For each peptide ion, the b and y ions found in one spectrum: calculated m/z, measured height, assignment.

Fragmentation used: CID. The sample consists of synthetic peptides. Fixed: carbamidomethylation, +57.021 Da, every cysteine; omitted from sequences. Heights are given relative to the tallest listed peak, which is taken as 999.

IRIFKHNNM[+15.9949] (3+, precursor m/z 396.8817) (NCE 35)
166.053; 380 = y1+
192.142; 4 = b3++
266.103; 9 = y4++
270.192; 48 = b2+
280.096; 94 = y2+
330.150; 52 = y5++
383.277; 101 = b3+
394.139; 1 = y3+
398.253; 8 = b6++
403.684; 14 = y6++
455.275; 452 = b7++
460.226; 89 = y7++
512.296; 999 = b8++
530.345; 138 = b4+
531.198; 69 = y4+
538.277; 46 = y8++
658.440; 115 = b5+
659.293; 57 = y5+
795.499; 6 = b6+
806.361; 1 = y6+

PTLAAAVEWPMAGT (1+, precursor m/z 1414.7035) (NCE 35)
454.266; 14 = b5+
476.217; 51 = y5+
525.303; 87 = b6+
624.372; 95 = b7+
662.297; 152 = y6+
753.414; 292 = b8+
791.339; 26 = y7+
890.408; 28 = y8+
939.493; 999 = b9+
961.445; 16 = y9+
1032.482; 19 = y10+
1036.546; 68 = b10+
1103.519; 17 = y11+
1167.587; 141 = b11+
1216.603; 9 = y12+
1238.624; 516 = b12+
1295.645; 271 = b13+

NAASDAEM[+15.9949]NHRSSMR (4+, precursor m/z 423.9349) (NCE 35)
175.119; 2 = y1+
186.087; 58 = b2+
197.099; 1 = y3++
257.124; 11 = b3+
258.466; 3 = y6+++
296.480; 1 = y7+++
306.159; 1 = y2+
318.666; 1 = y5++
344.156; 3 = b4+
345.492; 34 = y8+++
388.506; 12 = y9+++
393.191; 4 = y3+
405.172; 150 = b11+++
412.185; 98 = y10+++
450.528; 54 = y11+++
459.183; 3 = b5+
479.538; 234 = y12+++
503.217; 999 = y13+++
506.874; 7 = b14+++
517.735; 20 = y8++
526.896; 169 = y14+++
530.221; 139 = b6+
582.256; 6 = y9++
607.254; 1 = b11++
617.774; 6 = y10++
650.770; 1 = b12++
659.263; 3 = b7+
675.288; 5 = y11++
718.804; 1 = y12++
754.322; 1 = y13++
759.807; 1 = b14++
887.426; 1 = y7+

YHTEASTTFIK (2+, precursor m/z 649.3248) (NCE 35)
260.197; 17 = y2+
301.130; 700 = b2+
305.184; 2 = y5++
345.148; 5 = b6++
384.219; 55 = y7++
395.672; 1 = b7++
402.177; 80 = b3+
407.265; 19 = y3+
446.196; 3 = b8++
499.264; 2 = y9++
508.313; 19 = y4+
519.730; 8 = b9++
531.220; 33 = b4+
567.793; 270 = y10++
602.257; 71 = b5+
609.361; 39 = y5+
689.289; 13 = b6+
696.393; 79 = y6+
767.430; 127 = y7+
790.337; 8 = b7+
891.384; 13 = b8+
896.472; 246 = y8+
997.520; 999 = y9+
1038.453; 36 = b9+
1134.579; 34 = y10+
1151.537; 57 = b10+

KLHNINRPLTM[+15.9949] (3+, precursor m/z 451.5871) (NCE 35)
166.053; 223 = y1+
190.126; 4 = b3++
242.186; 21 = b2+
247.148; 56 = b4++
267.101; 136 = y2+
303.690; 271 = b5++
317.173; 9 = y5++
360.711; 33 = b6++
374.195; 15 = y6++
379.245; 92 = b3+
380.185; 46 = y3+
430.737; 660 = y7++
438.762; 300 = b7++
477.238; 152 = y4+
487.288; 18 = b8++
487.758; 37 = y8++
493.288; 72 = b4+
543.830; 377 = b9++
556.287; 92 = y9++
594.354; 999 = b10++
606.372; 25 = b5+
612.830; 119 = y10++
633.339; 91 = y5+
720.415; 8 = b6+
747.382; 465 = y6+
860.466; 26 = y7+
876.516; 2 = b7+
973.569; 1 = b8+
974.509; 7 = y8+